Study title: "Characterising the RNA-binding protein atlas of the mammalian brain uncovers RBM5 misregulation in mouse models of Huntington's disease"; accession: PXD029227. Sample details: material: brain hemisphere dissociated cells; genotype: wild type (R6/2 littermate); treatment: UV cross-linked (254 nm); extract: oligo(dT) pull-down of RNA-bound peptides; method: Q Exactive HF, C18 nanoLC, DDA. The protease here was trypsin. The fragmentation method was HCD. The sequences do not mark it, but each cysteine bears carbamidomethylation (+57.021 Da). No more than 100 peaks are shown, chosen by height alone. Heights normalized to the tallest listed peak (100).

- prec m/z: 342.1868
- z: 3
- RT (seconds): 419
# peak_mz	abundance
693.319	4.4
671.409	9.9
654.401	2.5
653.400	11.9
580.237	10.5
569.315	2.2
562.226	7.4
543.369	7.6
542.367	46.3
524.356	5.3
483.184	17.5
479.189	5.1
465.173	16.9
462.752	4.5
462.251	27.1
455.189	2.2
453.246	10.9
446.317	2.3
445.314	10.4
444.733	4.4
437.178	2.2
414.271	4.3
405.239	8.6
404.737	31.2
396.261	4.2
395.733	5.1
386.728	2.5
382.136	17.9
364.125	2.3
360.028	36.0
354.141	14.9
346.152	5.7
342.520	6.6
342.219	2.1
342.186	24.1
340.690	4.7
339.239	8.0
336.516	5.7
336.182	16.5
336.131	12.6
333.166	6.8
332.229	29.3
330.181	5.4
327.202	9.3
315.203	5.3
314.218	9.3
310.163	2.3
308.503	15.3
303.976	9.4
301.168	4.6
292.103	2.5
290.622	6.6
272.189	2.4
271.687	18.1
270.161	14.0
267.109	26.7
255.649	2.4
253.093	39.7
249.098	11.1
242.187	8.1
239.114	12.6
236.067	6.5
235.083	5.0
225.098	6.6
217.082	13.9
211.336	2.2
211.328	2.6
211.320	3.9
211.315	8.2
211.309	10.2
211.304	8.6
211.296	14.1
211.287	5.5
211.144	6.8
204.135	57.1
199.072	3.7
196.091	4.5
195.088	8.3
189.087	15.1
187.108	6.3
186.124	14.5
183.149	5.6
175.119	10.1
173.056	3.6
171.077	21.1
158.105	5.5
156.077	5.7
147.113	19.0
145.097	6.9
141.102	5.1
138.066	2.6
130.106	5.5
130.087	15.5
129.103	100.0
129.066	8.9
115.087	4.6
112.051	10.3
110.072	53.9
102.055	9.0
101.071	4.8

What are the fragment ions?
- 129.10: y1-H2O+
- 204.14: y2+
- 110.07: imm. H
- 542.37: y5+
- 253.09: DH internal
- 404.74: y7++
- 332.23: y3+
- 462.25: y8++
- 267.11: HE internal
- 342.19: prec+++
- 147.11: y1+
- 271.69: y5++
- 382.14: DHE internal
- 483.18: b4+
- 465.17: b4-H2O+
- 336.18: prec-H2O+++
- 130.09: y1-NH3+
- 308.50: y8+++
- 189.09: a2+
- 354.14: b3+
- 186.12: y2-H2O+
- 270.16: y7+++
- 217.08: b2+
- 239.11: HE-CO internal
- 336.13: b3-H2O+
- 653.40: y6-H2O+
- 249.10: HE-H2O internal
- 453.25: y8-H2O++
- 580.24: b5+
- 445.31: y4+
- 671.41: y6+
- 327.20: y6-H2O++
- 314.22: y3-H2O+
- 102.06: imm. E
- 405.24: y7++ iso1
- 242.19: LK internal
- 339.24: PLK internal
- 543.37: y5+ iso1
- 562.23: b5-H2O+
- 211.14: PL internal
- 225.10: DH-CO internal
- 290.62: b5++
- 342.52: prec+++ iso1
- 187.11: y2-NH3+
- 336.52: prec-H2O+++ iso1
- 183.15: PL-CO internal
- 158.11: y3-NH3++
- 130.11: y1-H2O+ iso1
- 315.20: y3-NH3+
- 395.73: y7-H2O++
- 479.19: DHEP internal
- 462.75: y8++ iso1
- 693.32: b6+
- 396.26: PLKG internal
- 199.07: b2-H2O+
- 654.40: y6-H2O+ iso1
- 272.19: y5++ iso1
- 446.32: y4+ iso1
- 364.13: DHE-H2O internal
- 455.19: a4+

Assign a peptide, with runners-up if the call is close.
TDHEPLKGK (99%)